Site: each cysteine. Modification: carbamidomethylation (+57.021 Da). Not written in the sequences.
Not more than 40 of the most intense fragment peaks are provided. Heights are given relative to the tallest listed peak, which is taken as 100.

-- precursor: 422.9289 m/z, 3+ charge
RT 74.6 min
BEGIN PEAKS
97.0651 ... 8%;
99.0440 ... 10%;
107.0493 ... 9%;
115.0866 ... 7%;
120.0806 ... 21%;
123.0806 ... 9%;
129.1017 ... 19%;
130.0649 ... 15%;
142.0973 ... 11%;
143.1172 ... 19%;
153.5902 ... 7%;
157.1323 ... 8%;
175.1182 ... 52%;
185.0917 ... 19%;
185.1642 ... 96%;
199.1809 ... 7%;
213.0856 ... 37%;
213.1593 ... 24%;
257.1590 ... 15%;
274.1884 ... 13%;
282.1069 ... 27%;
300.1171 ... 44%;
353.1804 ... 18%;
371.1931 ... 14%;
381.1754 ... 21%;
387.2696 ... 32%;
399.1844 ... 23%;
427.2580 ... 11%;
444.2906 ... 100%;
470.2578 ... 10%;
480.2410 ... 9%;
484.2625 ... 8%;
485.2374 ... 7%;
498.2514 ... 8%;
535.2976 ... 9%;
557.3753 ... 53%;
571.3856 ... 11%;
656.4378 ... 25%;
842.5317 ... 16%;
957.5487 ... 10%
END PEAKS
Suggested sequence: LVPDSVVIGLVR [secure, 99%]
Modified residues: none
Molecular formula: C58H103N15O16
Monoisotopic mass: 1265.7707 Da
Explained intensity: 69%
Bonds covered: 8 of 11
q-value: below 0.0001
Protein: Adenylate kinase (adk, A0A0K2G9N7)
Taxon: Nitrospira moscoviensis
Observed mass: 1265.765 Da
Order not shown by the fragments: L1-V2, P3-D4, S5-V6
Annotation: 175.1182 y1; 185.0917 PD-CO internal; 185.1642 a2; 213.0856 PD internal; 213.1593 b2; 257.1590 y2-NH3; 274.1884 y2; 282.1069 PDS-H2O internal; 300.1171 PDS internal; 387.2696 y3; 399.1844 VPDS internal; 427.2580 y4-NH3; 444.2906 y4; 498.2514 PDSVV internal; 557.3753 y5; 656.4378 y6; 842.5317 y8

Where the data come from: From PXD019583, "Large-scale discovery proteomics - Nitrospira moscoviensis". The analysed material came from Nitrospira moscoviensis. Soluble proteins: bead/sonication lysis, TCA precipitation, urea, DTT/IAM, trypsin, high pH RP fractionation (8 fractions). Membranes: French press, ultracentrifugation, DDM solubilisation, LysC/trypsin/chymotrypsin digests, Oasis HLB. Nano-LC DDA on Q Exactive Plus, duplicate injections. Sample details: run type: fraction series; strain: M-1; genome: NZ_CP011801.1; material: cells; medium: NOB mineral salts medium with nitrite; setting: membrane bioreactor, steady state; extract: soluble protein fraction, high pH reversed-phase fractionated; fraction: high pH fraction 6. The proteins underwent trypsin digestion.